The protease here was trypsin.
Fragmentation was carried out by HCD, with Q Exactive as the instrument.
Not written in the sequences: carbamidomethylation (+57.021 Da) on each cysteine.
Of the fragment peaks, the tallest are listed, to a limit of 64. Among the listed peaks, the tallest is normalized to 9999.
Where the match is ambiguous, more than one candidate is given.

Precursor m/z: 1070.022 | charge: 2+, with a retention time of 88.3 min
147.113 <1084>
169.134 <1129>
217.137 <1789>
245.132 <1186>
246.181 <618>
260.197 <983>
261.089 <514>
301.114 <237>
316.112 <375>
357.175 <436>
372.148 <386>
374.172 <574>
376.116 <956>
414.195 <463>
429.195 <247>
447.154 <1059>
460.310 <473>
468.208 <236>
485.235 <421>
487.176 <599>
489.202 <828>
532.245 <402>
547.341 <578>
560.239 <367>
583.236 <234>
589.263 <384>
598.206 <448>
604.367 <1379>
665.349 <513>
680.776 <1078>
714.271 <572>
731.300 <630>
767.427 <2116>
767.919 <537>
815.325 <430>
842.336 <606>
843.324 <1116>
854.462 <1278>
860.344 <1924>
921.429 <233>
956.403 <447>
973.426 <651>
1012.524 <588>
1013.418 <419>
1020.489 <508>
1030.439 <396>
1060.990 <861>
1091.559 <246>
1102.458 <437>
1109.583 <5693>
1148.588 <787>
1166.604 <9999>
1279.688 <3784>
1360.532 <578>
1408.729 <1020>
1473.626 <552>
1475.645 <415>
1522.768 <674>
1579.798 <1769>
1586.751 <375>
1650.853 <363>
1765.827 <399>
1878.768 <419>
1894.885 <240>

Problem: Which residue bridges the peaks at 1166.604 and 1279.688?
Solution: Subtraction gives 113.084, which matches the residue mass of leucine or isoleucine (L/I) (113.084).

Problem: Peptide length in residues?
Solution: 21 residues.

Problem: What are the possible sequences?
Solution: IMEDAGNELGPGTSYGSTLVK
Match probability: 99%

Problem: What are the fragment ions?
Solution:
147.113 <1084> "y1"
169.134 <1129> "?"
217.137 <1789> "a2"
245.132 <1186> "b2"
246.181 <618> "y2"
260.197 <983> "?"
261.089 <514> "int ME"
301.114 <237> "int GNE"
316.112 <375> "int EDA"
357.175 <436> "int NEL"
372.148 <386> "int AGNE"
374.172 <574> "b3"
376.116 <956> "int MED"
414.195 <463> "int GNEL"
429.195 <247> "?"
447.154 <1059> "int MEDA"
460.310 <473> "y4"
468.208 <236> "?"
485.235 <421> "?"
487.176 <599> "?"
489.202 <828> "b4"
532.245 <402> "a5"
547.341 <578> "y5"
560.239 <367> "b5"
583.236 <234> "?"
589.263 <384> "?"
598.206 <448> "?"
604.367 <1379> "y6"
665.349 <513> "?"
680.776 <1078> "?"
714.271 <572> "b7-NH3"
731.300 <630> "b7"
767.427 <2116> "y7"
767.919 <537> "?"
815.325 <430> "?"
842.336 <606> "b8-H2O"
843.324 <1116> "b8-NH3"
854.462 <1278> "y8"
860.344 <1924> "b8"
921.429 <233> "?"
956.403 <447> "b9-NH3"
973.426 <651> "b9"
1012.524 <588> "y10"
1013.418 <419> "b10-NH3"
1020.489 <508> "?"
1030.439 <396> "b10"
1060.990 <861> "?"
1091.559 <246> "y11-H2O"
1102.458 <437> "?"
1109.583 <5693> "y11"
1148.588 <787> "y12-H2O"
1166.604 <9999> "y12"
1279.688 <3784> "y13"
1360.532 <578> "?"
1408.729 <1020> "y14"
1473.626 <552> "?"
1475.645 <415> "?"
1522.768 <674> "y15"
1579.798 <1769> "y16"
1586.751 <375> "?"
1650.853 <363> "y17"
1765.827 <399> "y18"
1878.768 <419> "?"
1894.885 <240> "y19"

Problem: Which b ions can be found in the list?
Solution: b2, b3, b4, b5, b7, b8, b9 and b10.

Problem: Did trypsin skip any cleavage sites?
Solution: None present.

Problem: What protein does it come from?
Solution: Endophilin-B1 (NEMVEDRAFT_v1g169360, A7SDK8), residues 100 to 120.